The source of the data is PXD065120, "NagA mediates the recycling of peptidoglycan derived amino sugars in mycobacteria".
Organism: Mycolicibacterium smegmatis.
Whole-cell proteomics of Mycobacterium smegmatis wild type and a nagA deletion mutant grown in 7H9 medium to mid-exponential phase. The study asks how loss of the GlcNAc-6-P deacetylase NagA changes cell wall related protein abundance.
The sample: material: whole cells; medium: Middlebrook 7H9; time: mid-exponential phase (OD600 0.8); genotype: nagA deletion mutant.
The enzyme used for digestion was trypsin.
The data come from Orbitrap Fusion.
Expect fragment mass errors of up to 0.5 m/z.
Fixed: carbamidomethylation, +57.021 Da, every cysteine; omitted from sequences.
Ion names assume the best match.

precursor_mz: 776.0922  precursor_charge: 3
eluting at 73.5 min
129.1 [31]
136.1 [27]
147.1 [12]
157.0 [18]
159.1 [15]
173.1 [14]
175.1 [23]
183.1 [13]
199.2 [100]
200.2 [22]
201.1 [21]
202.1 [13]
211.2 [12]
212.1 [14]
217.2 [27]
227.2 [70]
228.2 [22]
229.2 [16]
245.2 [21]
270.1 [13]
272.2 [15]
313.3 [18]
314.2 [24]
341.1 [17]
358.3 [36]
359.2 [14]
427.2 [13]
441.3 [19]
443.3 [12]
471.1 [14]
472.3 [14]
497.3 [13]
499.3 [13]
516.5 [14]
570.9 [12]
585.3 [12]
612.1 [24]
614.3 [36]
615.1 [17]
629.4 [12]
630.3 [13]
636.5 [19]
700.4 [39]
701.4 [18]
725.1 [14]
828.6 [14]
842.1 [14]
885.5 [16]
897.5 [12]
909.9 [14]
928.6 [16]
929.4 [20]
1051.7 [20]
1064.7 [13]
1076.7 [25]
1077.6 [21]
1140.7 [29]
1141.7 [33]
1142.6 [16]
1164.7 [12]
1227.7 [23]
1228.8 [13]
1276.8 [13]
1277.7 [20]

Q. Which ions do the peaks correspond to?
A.
mz,ion
175.1,y1
272.2,y2
700.4,y6
828.6,y7
885.5,y8
1140.7,y11
570.9,y11²⁺
1227.7,y12
614.3,y12²⁺
928.6,y18²⁺
227.2,b2
358.3,b3
1076.7,b21²⁺
199.2,a2
443.3,y8²⁺ or a4
701.4,y6 13C
1228.8,y12 13C

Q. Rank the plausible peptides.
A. ILMLSSNNILSPASGKPLAM(+15.99)PR
Assignment confidence: secure